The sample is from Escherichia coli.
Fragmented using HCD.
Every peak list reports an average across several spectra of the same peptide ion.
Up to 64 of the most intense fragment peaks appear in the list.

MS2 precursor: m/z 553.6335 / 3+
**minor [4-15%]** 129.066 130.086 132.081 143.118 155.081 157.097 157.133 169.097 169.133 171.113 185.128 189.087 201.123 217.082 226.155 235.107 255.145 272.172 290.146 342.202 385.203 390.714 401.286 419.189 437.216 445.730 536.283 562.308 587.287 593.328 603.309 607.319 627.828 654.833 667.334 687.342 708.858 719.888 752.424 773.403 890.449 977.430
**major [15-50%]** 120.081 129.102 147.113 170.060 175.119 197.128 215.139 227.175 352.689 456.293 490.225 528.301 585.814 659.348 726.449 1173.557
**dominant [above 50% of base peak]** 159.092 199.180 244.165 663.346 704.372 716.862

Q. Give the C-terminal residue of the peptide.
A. Arginine, i.e. R.

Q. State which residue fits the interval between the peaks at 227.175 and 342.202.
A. The two peaks differ by 115.027; this matches aspartate (D), residue mass 115.027.

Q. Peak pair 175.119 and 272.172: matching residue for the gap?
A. The spacing of 97.053 matches proline (P), whose residue mass is 97.053.

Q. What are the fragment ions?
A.
- 175.119: y1+
- 272.172: y2+
- 456.293: y4+
- 528.301: y10++
- 585.814: y11++
- 659.348: y12++
- 716.862: y13++
- 773.403: y14++
- 227.175: b2+
- 342.202: b3+
- 255.145: y2-NH3+
- 199.180: a2+
- 120.081: immonium F

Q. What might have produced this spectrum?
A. LIDFN[Deamidated]GGTLRN[Deamidated]AIPR (prob. 0.99)